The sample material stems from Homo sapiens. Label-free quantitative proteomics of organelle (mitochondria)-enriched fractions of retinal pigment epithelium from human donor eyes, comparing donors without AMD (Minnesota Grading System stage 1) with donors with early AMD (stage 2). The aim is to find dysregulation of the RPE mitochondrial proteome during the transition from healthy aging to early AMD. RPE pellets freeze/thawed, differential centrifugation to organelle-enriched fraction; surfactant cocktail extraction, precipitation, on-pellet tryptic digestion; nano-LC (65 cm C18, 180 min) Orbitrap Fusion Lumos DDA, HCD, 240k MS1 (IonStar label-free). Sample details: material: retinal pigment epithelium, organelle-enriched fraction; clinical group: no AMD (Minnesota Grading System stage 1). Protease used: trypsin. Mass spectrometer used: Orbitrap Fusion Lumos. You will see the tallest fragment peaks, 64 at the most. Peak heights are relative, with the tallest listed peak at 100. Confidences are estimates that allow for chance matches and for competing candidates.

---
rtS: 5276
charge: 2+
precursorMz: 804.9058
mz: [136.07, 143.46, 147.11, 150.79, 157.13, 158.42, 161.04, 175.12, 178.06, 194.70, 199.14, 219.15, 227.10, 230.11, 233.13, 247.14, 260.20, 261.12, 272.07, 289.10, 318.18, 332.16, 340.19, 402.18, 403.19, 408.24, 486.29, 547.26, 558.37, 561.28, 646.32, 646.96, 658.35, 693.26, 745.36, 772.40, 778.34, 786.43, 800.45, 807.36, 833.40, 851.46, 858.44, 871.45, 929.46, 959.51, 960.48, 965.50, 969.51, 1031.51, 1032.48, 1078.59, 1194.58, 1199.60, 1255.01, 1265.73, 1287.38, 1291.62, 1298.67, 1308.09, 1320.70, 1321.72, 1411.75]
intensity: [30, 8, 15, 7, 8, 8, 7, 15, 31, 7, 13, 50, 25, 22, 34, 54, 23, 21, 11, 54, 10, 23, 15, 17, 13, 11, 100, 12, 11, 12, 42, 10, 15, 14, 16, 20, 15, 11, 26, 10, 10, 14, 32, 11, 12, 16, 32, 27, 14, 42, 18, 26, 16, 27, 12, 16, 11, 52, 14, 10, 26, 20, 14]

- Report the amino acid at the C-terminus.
  Lysine [K].

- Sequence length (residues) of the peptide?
  The peptide is 15 residues long.

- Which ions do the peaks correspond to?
  486.29 y4
247.14 b2
289.10 internal-AC[+57.0215]G
1291.62 y12
219.15 a2
1031.51 y10
646.32 y12^2+
960.48 y9
136.07 imm Y
800.45 y8
260.20 y2
332.16 internal-APY
1194.58 y11
340.19 internal-IPE
147.11 y1
403.19 internal-APYA
318.18 b3

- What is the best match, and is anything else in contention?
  {"VFAPYAC[+57.0215]GSGIPEIK": "almost certain, 99%"}
Looks chimeric with: VVLVNNILQNAQER, charge 2, m/z 805.45; its peaks: y1 175.12, b2 199.14, y6 745.36, y7 858.44, y10 1199.60, y11 1298.67, y12 1411.75